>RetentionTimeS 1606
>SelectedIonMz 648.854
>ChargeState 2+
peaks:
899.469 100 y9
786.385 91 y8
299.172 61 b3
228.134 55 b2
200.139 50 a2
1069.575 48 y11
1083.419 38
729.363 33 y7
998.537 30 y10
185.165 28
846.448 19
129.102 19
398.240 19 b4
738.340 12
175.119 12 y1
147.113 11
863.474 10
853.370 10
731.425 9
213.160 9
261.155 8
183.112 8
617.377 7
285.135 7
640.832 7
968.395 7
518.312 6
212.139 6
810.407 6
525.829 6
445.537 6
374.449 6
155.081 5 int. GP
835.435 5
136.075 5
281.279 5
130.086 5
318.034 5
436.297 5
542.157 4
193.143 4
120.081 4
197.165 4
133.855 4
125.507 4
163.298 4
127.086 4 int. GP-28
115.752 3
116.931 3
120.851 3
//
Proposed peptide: NIAVIGPNANASR (confidence 99%)
Mods: none; Chemical formula: C54H93N19O18; Matched intensity: 62%; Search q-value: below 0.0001; Protein: Candidate beta-glycosidase Glycoside hydrolase family 3 (Fjoh_2042, A5FI94); Protein's organism: Flavobacterium johnsoniae
Probably co-isolated: LVDDDGEDVYR (2+), giving 213.160 (b2) | 738.340 (y6) | 853.370 (y7) | 968.395 (y8) | 1083.419 (y9)

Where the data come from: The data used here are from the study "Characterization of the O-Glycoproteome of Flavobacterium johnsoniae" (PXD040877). The sample was taken from Flavobacterium johnsoniae UW101. The sample: strain: UW101; extract: SDS-PAGE gel bands, trypsin digest. Protease: trypsin. What were the spectra measured on? Orbitrap Fusion Lumos.